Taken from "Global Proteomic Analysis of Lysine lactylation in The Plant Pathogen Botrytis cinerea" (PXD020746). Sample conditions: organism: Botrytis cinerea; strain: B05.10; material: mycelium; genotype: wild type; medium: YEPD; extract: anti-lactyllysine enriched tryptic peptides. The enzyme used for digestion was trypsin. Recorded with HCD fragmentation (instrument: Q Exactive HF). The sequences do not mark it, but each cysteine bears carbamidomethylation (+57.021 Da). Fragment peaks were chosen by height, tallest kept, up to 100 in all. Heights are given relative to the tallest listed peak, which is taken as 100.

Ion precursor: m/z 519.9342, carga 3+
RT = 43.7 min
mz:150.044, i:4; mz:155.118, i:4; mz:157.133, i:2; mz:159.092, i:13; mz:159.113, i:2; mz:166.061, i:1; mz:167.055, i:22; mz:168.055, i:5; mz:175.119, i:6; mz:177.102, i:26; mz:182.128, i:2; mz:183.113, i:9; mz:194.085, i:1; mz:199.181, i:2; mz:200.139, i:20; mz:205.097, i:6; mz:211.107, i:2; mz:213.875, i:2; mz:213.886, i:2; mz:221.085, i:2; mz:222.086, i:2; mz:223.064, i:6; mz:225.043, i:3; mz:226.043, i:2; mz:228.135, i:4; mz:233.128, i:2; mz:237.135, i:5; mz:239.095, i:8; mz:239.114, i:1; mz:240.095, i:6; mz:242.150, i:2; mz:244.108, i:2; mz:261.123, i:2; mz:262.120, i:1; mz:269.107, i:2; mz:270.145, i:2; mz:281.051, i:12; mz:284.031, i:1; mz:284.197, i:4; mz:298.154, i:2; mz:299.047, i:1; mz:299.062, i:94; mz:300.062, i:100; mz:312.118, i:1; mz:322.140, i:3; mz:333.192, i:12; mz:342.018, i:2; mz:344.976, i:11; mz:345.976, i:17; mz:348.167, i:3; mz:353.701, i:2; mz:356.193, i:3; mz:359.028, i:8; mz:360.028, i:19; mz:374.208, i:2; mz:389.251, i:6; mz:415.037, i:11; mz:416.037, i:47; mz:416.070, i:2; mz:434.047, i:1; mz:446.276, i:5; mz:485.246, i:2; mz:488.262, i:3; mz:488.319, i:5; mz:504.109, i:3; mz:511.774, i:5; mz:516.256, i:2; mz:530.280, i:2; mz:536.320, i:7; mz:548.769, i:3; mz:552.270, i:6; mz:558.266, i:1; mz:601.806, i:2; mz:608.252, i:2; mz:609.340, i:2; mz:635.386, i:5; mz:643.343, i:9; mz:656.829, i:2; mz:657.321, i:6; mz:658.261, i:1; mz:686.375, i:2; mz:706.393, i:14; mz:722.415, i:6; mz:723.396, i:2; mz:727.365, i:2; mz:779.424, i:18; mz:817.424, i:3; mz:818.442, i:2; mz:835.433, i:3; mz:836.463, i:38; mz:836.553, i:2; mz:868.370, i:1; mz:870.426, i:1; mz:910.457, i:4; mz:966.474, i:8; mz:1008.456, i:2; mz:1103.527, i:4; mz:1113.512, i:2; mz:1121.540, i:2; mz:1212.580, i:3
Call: NLQVHMEPYLWK
Probability: 99%
Theoretical neutral mass: 1556.7810 Da
Precursor mass error: -0.1 ppm
Share of listed intensity explained: 15%
Precursor neutral mass: 1556.781 Da
Assigned peaks:
333.192 → y2
446.276 → y3
609.340 → y4
706.393 → y5
353.701 → y5²⁺
835.433 → y6
966.474 → y7
1103.527 → y8
552.270 → y8²⁺
601.806 → y9²⁺
228.135 → b2
356.193 → b3
817.424 → y6-H2O
656.829 → y10-H2O²⁺
657.321 → y10-NH3²⁺
211.107 → b2-NH3
200.139 → a2
159.092 → Imm-W